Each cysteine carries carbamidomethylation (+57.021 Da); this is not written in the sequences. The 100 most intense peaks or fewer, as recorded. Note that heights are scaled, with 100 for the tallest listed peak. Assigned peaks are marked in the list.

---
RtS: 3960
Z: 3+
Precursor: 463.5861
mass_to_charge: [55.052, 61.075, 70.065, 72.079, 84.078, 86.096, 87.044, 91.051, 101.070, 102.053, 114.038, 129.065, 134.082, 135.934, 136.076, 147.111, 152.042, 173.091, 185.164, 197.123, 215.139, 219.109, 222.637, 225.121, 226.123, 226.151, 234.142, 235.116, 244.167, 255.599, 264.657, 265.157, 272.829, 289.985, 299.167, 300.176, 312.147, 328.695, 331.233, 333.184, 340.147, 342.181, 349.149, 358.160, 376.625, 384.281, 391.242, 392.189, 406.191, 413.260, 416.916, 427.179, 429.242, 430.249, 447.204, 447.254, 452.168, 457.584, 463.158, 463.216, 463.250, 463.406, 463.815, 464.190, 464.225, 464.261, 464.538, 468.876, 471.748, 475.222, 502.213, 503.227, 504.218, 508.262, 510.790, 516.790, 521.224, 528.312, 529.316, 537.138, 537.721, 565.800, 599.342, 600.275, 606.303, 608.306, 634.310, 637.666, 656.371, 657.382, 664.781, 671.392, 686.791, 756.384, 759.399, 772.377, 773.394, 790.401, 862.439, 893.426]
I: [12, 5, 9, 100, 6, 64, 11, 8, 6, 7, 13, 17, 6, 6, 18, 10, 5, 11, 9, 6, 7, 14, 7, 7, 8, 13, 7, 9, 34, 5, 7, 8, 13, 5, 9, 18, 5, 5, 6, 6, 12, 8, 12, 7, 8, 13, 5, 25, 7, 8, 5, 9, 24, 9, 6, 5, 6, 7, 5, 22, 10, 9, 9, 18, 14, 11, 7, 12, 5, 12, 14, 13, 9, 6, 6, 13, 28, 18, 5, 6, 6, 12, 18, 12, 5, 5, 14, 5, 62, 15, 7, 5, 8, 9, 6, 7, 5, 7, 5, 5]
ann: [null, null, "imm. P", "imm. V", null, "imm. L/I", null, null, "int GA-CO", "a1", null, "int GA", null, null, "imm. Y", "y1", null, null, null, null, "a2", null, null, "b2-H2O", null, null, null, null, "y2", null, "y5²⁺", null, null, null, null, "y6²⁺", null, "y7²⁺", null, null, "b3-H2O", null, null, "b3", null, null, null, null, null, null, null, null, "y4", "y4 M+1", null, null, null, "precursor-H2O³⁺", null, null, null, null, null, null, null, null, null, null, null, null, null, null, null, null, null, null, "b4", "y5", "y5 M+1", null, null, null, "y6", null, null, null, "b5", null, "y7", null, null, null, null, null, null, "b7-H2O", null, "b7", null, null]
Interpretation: ELDYLVGAVANPK
How sure: very high
Modified residues: none
Monoisotopic mass: 1387.7347 Da
Precursor error: +1.3 ppm
Explained intensity: 45%
Protein: Phosphoglycerate kinase (L484_003013, W9QWX1)
Order not fixed by the main ion series: E1-D3, A10-N11

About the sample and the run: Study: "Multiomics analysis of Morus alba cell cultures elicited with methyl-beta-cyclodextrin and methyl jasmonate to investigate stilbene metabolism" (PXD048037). Material from Morus alba was analysed. Proteolysis was carried out with trypsin. The mass spectrometer used was 6550 iFunnel Q-TOF LC/MS, with CID as the fragmentation method.